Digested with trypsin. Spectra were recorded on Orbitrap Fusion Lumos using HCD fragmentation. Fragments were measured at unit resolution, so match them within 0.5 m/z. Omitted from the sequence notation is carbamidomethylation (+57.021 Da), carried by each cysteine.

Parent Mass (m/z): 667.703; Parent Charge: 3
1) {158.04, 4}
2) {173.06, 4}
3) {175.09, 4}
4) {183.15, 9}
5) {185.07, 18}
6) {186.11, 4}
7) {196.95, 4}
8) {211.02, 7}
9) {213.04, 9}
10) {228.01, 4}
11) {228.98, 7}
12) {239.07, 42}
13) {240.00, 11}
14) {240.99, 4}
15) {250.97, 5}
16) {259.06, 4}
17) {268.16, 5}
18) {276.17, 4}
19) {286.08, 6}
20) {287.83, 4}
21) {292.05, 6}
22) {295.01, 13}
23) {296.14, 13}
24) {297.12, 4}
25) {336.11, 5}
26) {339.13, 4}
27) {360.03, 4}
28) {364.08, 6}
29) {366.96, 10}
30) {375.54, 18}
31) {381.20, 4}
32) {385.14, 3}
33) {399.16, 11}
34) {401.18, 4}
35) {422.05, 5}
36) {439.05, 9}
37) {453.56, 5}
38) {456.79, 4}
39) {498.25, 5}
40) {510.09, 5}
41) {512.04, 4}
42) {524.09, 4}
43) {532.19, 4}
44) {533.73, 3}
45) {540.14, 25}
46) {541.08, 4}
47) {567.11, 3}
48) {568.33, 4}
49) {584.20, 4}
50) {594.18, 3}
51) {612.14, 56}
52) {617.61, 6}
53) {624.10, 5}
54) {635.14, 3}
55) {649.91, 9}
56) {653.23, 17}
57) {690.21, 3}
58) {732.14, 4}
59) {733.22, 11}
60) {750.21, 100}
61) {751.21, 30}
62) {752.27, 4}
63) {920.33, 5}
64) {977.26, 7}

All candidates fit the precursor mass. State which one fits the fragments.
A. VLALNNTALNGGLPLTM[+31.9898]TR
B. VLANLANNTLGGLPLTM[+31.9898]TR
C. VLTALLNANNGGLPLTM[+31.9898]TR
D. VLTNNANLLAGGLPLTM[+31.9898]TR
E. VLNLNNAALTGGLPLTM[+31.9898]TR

Selected: C, VLTALLNANNGGLPLTM[+31.9898]TR. Tally of matched b and y ions: 10 for A, 10 for B, 13 for C, 10 for D and 10 for E.

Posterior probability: 0.90
Fragment annotation: 175.09 y1, 276.17 y2, 439.05 y3, 540.14 y4, 653.23 y5, 750.21 y6, 375.54 y6++, 920.33 y8, 213.04 b2, 385.14 b4, 498.25 b5, 259.06 y2-NH3, 422.05 y3-NH3, 733.22 y6-NH3, 296.14 b3-H2O, 185.07 a2, 286.08 a3, 541.08 y4 M+1, 751.21 y6 M+1